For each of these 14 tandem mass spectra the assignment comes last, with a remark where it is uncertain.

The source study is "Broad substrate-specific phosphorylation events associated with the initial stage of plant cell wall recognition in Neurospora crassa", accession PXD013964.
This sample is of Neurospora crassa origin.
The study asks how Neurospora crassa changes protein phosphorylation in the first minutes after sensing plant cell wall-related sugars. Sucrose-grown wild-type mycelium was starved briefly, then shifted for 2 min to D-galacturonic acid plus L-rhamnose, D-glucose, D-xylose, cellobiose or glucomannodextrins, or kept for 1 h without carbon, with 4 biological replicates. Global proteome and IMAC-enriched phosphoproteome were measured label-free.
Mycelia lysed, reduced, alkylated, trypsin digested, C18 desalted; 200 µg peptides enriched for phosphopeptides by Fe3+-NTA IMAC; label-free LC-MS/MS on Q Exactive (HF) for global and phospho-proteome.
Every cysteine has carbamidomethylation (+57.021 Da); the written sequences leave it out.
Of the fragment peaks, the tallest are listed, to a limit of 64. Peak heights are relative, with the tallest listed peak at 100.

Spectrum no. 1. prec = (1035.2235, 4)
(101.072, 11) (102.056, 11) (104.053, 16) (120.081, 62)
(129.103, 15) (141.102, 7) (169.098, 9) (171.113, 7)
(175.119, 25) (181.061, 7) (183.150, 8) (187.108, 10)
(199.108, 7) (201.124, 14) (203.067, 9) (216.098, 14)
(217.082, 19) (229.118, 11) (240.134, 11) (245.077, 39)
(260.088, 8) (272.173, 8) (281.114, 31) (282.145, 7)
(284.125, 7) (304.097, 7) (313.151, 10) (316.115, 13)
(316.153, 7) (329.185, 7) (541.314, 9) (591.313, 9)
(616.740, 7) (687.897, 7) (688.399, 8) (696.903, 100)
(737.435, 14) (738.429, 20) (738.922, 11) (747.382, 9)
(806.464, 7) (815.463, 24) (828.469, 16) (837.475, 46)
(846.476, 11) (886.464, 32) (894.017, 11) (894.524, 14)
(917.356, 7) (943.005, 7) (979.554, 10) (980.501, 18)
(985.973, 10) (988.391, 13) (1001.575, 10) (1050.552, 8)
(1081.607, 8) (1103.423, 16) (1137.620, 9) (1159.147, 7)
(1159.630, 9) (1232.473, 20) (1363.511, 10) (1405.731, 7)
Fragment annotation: nothing assigned
Likeliest peptide: none found

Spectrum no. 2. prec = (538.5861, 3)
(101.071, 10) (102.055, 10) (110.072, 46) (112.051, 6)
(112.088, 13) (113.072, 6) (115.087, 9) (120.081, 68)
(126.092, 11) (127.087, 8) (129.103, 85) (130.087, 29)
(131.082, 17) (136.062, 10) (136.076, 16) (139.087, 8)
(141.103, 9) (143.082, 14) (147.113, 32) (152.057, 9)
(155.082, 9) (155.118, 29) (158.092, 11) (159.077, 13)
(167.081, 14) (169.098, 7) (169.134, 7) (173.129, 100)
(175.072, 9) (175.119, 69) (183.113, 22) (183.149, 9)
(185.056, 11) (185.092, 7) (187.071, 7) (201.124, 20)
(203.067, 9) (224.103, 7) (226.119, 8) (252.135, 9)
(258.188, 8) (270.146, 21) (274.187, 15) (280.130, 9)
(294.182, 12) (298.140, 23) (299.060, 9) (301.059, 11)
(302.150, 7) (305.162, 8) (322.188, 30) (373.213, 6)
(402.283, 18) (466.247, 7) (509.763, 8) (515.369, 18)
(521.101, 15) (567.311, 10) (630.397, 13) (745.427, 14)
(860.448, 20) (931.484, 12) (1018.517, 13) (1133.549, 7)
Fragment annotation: 175.119: y1 +R | 274.187: y2 +V | 402.283: y3 +K | 515.369: y4 +L | 258.188: y4^2 | 630.397: y5 +D | 745.427: y6 +D | 373.213: y6^2 | 860.448: y7 +D | 931.484: y8 +A | 466.247: y8^2 | 1018.517: y9 +S | 509.763: y9^2 | 1133.549: y10 +D | 201.124: b2 +SL | 158.092: y1-17 | 183.113: b2-18 | 270.146: b3-98 | 173.129: a2 | 112.088: immonium R-17
Likeliest peptide: SLS[Phospho]LDSADDDLKVR
How sure: 0.75
Runners-up: S[Phospho]LSLDSADDDLKVR - 0.25
Too few site-determining ions to place the modification firmly.

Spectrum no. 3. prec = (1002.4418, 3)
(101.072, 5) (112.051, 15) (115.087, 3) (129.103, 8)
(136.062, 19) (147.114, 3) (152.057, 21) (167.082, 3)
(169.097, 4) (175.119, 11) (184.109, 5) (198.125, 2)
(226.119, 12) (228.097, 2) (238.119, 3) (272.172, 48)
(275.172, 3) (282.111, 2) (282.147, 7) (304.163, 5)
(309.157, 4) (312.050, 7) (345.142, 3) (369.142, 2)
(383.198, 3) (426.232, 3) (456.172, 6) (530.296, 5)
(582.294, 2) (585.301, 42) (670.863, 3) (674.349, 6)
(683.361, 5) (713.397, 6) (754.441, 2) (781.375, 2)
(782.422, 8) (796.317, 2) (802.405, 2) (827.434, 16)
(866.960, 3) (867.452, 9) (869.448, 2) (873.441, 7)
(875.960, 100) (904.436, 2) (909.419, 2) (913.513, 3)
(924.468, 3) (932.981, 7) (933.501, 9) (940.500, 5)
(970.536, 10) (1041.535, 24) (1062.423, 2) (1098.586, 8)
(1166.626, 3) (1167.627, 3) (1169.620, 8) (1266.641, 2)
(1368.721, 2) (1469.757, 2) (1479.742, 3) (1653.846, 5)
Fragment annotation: 175.119: y1 +R | 272.172: y2 +P | 585.301: y5 +PSE | 713.397: y6 +K | 913.513: y8 +SL | 970.536: y9 +G | 1098.586: y10 +Q | 1169.620: y11 +A | 1368.721: y14 +GAA | 1469.757: y15 +T | 1653.846: y17 +PS | 827.434: y17^2 | 875.960: y18^2 +P | 932.981: y19^2 +N | 866.960: y18-18^2 | 867.452: y18-17^2 | 924.468: y19-17^2 | 345.142: b4-98 | 282.147: int(PPS) | 309.157: int(NPP) | 383.198: int(PPST) | 426.232: int(TINP) | 101.072: immonium Q
Likeliest peptide: S[Phospho]SSTES[Phospho]STTINPPSTGAAAQGSLKPSEPR
How sure: 0.10
Runners-up: S[Phospho]SSTESS[Phospho]TTINPPSTGAAAQGSLKPSEPR - 0.10; S[Phospho]SSTESSTT[Phospho]INPPSTGAAAQGSLKPSEPR - 0.05; SS[Phospho]STES[Phospho]STTINPPSTGAAAQGSLKPSEPR - 0.05
Too few site-determining ions to place the modification firmly.

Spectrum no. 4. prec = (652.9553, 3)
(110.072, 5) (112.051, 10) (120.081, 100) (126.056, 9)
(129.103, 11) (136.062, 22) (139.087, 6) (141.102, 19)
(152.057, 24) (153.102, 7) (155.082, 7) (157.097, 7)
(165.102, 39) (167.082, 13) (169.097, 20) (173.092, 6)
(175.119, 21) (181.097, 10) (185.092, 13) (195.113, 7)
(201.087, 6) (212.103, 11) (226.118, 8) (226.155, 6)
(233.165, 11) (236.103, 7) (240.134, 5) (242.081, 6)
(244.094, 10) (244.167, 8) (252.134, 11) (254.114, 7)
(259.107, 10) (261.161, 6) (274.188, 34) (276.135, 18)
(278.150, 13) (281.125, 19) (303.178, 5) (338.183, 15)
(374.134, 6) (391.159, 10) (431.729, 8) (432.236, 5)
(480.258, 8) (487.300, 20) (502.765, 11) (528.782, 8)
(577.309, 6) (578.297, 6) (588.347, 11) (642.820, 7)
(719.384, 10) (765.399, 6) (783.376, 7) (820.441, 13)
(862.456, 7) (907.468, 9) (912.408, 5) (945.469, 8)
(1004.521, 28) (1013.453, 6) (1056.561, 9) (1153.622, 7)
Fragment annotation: 175.119: y1 +R | 487.300: y4 +PSK | 588.347: y5 +T | 719.384: y6 +M | 820.441: y7 +T | 907.468: y8 +S | 1004.521: y9 +P | 502.765: y9^2 | 276.135: b2 +FQ | 391.159: b3 +D | 642.820: y12-98^2 | 259.107: b2-17 | 374.134: b3-17 | 120.081: immonium F
Likeliest peptide: FQDPSS[Phospho]PNPSTMTPSKR
How sure: 0.95
Calculated monoisotopic mass: 1955.8448 Da
Precursor mass error: -0.4 ppm
Bonds covered: 9 of 16
Order not fixed by the main ion series: F1-Q2, P4-N8, P14-K16

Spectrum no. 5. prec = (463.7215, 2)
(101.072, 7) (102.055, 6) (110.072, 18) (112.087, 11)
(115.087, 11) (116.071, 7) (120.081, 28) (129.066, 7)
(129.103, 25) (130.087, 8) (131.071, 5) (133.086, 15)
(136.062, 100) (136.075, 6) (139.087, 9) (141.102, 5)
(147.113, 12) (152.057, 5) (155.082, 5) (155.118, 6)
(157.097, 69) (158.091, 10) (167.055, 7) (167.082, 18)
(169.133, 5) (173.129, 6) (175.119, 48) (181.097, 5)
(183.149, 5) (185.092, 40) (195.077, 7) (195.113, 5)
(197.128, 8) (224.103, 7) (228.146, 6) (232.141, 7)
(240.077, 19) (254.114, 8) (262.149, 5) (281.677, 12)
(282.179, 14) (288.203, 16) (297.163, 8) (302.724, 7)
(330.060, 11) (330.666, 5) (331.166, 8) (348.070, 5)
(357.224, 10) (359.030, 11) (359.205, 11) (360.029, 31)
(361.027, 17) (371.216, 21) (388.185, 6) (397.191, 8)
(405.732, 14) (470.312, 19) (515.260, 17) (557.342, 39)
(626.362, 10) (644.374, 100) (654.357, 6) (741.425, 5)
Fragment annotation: 175.119: y1 +R | 288.203: y2 +L | 185.092: b2 +SP | 158.091: y1-17 | 357.224: y3-98 | 470.312: y4-98 | 557.342: y5-98 | 644.374: y6-98 | 741.425: y7-98 | 371.216: y7-98^2 | 167.082: b2-18 | 254.114: b3-18 | 654.357: b7-98 | 157.097: a2 | 112.087: immonium R-17
Likeliest peptide: SPSSLS[Phospho]LR
How sure: 0.95
Calculated monoisotopic mass: 925.4270 Da
Precursor mass error: +1.5 ppm
Bonds covered: 3 of 7
Order not fixed by the main ion series: S1-P2, S3-S6

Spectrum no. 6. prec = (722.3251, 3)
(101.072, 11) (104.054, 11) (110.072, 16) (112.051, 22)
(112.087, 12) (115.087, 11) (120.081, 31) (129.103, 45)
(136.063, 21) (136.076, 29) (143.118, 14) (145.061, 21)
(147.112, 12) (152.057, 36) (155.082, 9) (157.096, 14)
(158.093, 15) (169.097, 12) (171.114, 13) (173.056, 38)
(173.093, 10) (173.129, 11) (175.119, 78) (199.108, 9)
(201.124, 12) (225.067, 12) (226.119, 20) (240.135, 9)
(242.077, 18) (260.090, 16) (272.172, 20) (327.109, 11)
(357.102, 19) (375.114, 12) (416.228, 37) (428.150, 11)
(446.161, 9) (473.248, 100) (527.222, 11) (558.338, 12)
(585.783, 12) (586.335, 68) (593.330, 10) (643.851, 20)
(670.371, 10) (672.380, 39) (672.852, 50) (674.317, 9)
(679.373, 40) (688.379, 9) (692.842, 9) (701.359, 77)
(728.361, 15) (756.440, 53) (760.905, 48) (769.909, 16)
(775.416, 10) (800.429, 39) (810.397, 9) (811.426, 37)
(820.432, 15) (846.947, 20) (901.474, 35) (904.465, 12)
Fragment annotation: 175.119: y1 +R | 558.338: y6 | 756.440: y8 +PT | 692.842: y13^2 | 728.361: y14^2 +A | 173.056: b2 +DG | 260.090: b3 +S | 375.114: b4 +D | 158.093: y1-17 | 593.330: y12-98^2 | 643.851: y13-98^2 | 679.373: y14-98^2 | 760.905: y15-98^2 | 811.426: y16-98^2 | 846.947: y17-98^2 | 904.465: y18-98^2 | 242.077: b3-18 | 357.102: b4-18 | 145.061: a2 | 112.087: immonium R-17 | 120.081: immonium F | 136.076: immonium Y
Likeliest peptide: DGSDATYATGRFS[Phospho]PTGVAGVR
How sure: 0.95
Calculated monoisotopic mass: 2163.9586 Da
Precursor mass error: -2.4 ppm
Bonds covered: 8 of 20
Order not fixed by the main ion series: D1-G2, A5-Y7, T9-S13, P14-T15, G16-V20

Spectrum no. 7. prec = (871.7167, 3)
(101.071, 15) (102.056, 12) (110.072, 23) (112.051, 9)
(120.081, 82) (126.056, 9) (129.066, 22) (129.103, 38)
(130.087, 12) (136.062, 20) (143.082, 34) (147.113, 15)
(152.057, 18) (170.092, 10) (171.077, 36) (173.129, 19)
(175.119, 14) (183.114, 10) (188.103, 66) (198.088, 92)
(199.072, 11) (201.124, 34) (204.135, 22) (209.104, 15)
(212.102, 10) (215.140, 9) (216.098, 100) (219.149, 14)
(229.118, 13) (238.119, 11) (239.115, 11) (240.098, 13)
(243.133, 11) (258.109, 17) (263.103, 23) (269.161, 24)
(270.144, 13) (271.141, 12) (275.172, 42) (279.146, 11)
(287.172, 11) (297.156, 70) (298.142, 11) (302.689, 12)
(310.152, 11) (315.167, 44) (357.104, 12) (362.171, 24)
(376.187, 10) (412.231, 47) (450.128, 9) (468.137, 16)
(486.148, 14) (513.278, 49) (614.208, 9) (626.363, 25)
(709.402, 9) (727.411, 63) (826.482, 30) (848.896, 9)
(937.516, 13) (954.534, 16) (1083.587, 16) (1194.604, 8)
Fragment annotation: 147.113: y1 +K | 204.135: y2 +G | 275.172: y3 +A | 412.231: y4 +H | 513.278: y5 +T | 626.363: y6 +L | 727.411: y7 +T | 826.482: y8 +V | 954.534: y9 +Q | 1083.587: y10 +E | 216.098: b2 +NT | 315.167: b3 +V | 129.103: y1-18 | 130.087: y1-17 | 709.402: y7-18 | 937.516: y9-17 | 1194.604: y11-17 | 848.896: y16-98^2 | 198.088: b2-18 | 199.072: b2-17 | 297.156: b3-18 | 298.142: b3-17 | 188.103: a2 | 287.172: a3 | 129.066: int(AG) | 173.129: int(TV-28) | 183.114: int(TV-18) | 201.124: int(TV) | 209.104: int(HA) | 215.140: int(TL) | 229.118: int(DL) | 239.115: int(TH) | 240.098: int(EQ-18) | 243.133: int(LE) | 258.109: int(EQ) | 263.103: int(FD) | 310.152: int(THA) | 362.171: int(VFD) | 376.187: int(FDL) | 101.071: immonium Q | 102.056: immonium E | 110.072: immonium H | 120.081: immonium F
Likeliest peptide: NTVFDLEGS[Phospho]DDEQEQVTLTHAGK
How sure: 0.99
Calculated monoisotopic mass: 2612.1279 Da
Precursor mass error: +0.1 ppm
Bonds covered: 12 of 22
Order not fixed by the main ion series: N1-T2, F4-Q13

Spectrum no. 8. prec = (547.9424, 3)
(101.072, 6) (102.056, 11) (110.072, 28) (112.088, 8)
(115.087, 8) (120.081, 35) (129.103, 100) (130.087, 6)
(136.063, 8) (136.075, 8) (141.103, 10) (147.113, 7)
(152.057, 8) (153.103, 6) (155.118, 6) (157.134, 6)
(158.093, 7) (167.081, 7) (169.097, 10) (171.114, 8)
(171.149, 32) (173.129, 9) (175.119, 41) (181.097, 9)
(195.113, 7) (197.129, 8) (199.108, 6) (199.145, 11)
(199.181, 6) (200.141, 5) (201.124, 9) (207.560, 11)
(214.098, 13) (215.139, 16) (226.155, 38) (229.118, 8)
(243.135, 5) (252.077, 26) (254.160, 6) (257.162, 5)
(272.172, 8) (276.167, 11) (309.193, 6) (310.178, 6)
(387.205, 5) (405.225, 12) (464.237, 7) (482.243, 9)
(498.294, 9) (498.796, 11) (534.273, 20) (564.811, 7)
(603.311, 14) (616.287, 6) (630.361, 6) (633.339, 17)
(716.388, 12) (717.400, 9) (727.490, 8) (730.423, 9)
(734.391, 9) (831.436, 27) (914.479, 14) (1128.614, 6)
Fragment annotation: 175.119: y1 +R | 534.273: y4 +EMV | 633.339: y5 +V | 734.391: y6 +T | 831.436: y7 +P | 276.167: b2 +KF | 630.361: b5 +EPK | 158.093: y1-17 | 257.162: y2-17 | 716.388: y6-18 | 914.479: y8-98 | 387.205: b3-18 | 102.056: immonium E | 112.088: immonium R-17 | 120.081: immonium F | 717.400: y6-18+i
Likeliest peptide: KFEPKT[Phospho]PTVEMVR
How sure: 0.98
Calculated monoisotopic mass: 1640.7997 Da
Precursor mass error: +3.4 ppm
Bonds covered: 7 of 12
Order not fixed by the main ion series: K1-F2, E3-K5, E10-V12

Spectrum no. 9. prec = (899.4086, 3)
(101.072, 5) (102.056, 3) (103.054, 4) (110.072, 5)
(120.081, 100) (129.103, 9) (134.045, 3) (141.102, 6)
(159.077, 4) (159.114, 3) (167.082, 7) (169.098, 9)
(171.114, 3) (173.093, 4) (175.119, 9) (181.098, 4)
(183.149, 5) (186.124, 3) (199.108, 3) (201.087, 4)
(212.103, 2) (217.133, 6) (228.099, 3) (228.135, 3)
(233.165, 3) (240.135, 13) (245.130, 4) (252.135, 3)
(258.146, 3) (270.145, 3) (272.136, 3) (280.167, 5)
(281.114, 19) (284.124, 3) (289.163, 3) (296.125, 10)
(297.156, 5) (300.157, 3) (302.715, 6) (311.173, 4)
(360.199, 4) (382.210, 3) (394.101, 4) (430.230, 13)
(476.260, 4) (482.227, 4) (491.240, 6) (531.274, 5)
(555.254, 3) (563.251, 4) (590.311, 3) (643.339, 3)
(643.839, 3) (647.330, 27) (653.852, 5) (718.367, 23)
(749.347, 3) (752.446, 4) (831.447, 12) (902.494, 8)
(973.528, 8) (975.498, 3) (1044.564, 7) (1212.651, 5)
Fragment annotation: 175.119: y1 +R | 289.163: y2 +N | 360.199: y3 +A | 491.240: y4 +M | 590.311: y5 +V | 647.330: y6 +G | 718.367: y7 +A | 831.447: y8 +I | 902.494: y9 +A | 973.528: y10 +A | 1044.564: y11 +A | 1212.651: y13 +PA | 272.136: y2-17 | 169.098: b2-98 | 482.227: b5-98 | 228.135: int(AGV) | 240.135: int(PAA) | 311.173: int(PAAA) | 382.210: int(PAAAA) | 102.056: immonium E
Likeliest peptide: S[Phospho]VPSEPSTPVAAS[Phospho]NPAAAAIAGVMANR
How sure: 0.35
Runners-up: S[Phospho]VPSEPST[Phospho]PVAASNPAAAAIAGVMANR - 0.20; SVPS[Phospho]EPSTPVAAS[Phospho]NPAAAAIAGVMANR - 0.15; S[Phospho]VPSEPS[Phospho]TPVAASNPAAAAIAGVMANR - 0.10
Too few site-determining ions to place the modification firmly.

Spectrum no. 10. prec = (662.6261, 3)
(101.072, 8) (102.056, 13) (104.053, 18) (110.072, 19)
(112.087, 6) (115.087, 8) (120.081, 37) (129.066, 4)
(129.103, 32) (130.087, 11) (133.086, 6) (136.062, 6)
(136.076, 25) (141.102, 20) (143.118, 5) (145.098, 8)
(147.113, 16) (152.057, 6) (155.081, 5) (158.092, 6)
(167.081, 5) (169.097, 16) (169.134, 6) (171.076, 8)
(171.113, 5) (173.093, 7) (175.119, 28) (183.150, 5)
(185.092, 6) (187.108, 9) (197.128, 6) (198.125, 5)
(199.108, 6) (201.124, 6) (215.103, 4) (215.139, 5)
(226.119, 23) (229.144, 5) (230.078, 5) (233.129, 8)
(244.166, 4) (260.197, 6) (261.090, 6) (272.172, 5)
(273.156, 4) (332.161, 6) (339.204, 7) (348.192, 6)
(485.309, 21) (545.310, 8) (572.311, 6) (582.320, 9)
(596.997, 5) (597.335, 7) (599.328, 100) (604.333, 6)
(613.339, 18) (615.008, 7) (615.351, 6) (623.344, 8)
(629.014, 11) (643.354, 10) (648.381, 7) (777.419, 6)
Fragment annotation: nothing assigned
Likeliest peptide: no peptide assigned

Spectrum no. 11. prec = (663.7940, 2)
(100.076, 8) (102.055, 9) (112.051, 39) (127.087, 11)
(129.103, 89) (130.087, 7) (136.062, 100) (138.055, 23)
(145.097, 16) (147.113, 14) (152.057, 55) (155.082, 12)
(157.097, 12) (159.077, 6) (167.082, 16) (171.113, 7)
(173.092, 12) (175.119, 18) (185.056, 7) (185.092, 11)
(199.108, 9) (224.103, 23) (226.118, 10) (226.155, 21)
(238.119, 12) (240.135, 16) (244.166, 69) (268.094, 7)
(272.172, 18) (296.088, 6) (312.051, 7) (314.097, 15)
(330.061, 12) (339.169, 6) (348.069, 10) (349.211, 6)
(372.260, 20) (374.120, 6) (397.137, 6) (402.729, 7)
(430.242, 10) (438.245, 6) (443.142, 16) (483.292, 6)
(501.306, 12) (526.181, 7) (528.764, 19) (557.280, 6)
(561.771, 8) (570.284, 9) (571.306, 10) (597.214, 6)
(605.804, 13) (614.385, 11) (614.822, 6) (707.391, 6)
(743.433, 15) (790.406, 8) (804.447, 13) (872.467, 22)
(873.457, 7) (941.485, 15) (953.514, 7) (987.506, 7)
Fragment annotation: 147.113: y1 +K | 244.166: y2 +P | 372.260: y3 +K | 501.306: y4 +E | 614.385: y5 +I | 743.433: y6 +E | 872.467: y7 +E | 987.506: y8 +D | 173.092: b2 +AT | 129.103: y1-18 | 130.087: y1-17 | 226.155: y2-18 | 483.292: y4-18 | 528.764: y9-98^2 | 155.082: b2-18 | 145.097: a2 | 374.120: int(DEE) | 102.055: immonium E | 873.457: y7+i
Likeliest peptide: ATS[Phospho]DEEIEKPK
How sure: 0.95
Calculated monoisotopic mass: 1325.5752 Da
Precursor mass error: -1.3 ppm
Bonds covered: 9 of 10
Order not fixed by the main ion series: A1-T2

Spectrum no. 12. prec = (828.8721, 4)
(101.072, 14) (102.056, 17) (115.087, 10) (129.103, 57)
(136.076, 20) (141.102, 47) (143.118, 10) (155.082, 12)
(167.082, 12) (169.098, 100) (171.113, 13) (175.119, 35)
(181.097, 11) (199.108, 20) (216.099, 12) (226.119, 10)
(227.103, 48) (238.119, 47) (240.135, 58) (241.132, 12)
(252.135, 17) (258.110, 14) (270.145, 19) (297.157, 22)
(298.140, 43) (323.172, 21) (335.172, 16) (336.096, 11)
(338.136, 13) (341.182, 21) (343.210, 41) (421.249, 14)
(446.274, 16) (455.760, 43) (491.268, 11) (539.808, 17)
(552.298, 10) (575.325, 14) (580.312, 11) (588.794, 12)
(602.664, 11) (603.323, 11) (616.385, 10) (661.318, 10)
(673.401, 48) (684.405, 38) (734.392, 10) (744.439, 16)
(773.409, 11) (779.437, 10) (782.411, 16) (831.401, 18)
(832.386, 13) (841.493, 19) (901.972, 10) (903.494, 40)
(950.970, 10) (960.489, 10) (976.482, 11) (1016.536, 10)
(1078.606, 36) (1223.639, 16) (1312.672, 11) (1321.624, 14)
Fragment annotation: nothing assigned
Likeliest peptide: unknown

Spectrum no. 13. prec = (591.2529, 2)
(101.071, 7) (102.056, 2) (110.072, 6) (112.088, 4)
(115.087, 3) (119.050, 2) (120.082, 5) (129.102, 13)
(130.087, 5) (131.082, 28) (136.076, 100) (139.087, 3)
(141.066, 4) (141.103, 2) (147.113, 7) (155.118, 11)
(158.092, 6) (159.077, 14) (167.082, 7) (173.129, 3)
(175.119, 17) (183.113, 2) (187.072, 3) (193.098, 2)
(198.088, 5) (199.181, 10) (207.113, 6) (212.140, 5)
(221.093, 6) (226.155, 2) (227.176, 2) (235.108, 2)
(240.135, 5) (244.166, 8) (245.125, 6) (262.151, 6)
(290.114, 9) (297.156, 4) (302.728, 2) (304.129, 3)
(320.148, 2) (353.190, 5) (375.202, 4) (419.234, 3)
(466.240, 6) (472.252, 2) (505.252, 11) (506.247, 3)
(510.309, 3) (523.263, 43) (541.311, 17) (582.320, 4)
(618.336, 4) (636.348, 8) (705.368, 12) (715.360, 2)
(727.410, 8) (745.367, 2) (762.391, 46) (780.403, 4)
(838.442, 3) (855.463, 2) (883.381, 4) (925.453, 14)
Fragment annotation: 175.119: y1 +R | 262.151: y2 +S | 466.240: y4 +GF | 523.263: y5 +G | 636.348: y6 +I | 159.077: b2 +SA | 158.092: y1-17 | 245.125: y2-17 | 505.252: y5-18 | 618.336: y6-18 | 705.368: y7-98 | 353.190: y7-98^2 | 762.391: y8-98 | 925.453: y9-98 | 141.066: b2-18 | 304.129: b3-18 | 131.082: a2 | 193.098: int(YG-28) | 207.113: int(AY-28) | 221.093: int(YG) | 235.108: int(AY) | 375.202: int(IGGF) | 112.088: immonium R-17 | 120.082: immonium F | 136.076: immonium Y | 506.247: y5-18+i
Likeliest peptide: SAYGS[Phospho]IGGFSR
How sure: 0.99
Calculated monoisotopic mass: 1180.4914 Da
Precursor mass error: -0.1 ppm
Bonds covered: 6 of 10
Order not fixed by the main ion series: S1-A2, Y3-S5, G8-F9

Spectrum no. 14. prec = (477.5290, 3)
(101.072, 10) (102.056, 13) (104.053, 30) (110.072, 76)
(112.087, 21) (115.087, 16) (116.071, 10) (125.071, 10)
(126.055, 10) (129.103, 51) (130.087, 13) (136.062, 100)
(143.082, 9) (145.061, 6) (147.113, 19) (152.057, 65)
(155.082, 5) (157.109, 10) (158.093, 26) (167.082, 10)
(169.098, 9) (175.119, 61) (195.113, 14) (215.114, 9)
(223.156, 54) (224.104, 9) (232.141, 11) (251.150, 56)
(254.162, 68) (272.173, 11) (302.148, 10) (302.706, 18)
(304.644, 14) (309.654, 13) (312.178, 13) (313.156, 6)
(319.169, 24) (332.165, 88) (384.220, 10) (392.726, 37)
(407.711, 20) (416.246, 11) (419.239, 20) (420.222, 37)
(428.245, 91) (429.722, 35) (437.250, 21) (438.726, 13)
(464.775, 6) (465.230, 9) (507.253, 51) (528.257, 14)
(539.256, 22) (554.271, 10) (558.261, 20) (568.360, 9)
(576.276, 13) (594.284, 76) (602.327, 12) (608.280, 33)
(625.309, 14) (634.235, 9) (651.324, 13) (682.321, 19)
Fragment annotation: 175.119: y1 +R | 232.141: y2 +G | 319.169: y3 +S | 420.222: y4 +T | 507.253: y5 +S | 594.284: y6 +S | 251.150: b2 +HI | 539.256: b5 +SSN | 157.109: y1-18 | 158.093: y1-17 | 215.114: y2-17 | 302.148: y3-17 | 576.276: y6-18 | 608.280: b6-98 | 304.644: b6-98^2 | 223.156: a2 | 104.053: immonium M | 110.072: immonium H | 112.087: immonium R-17
Likeliest peptide: HISSNS[Phospho]MSSTSGR
How sure: 0.75
Runners-up: HISS[Phospho]NSMSSTSGR - 0.10; HIS[Phospho]SNSMSSTSGR - 0.10
Too few site-determining ions to place the modification firmly.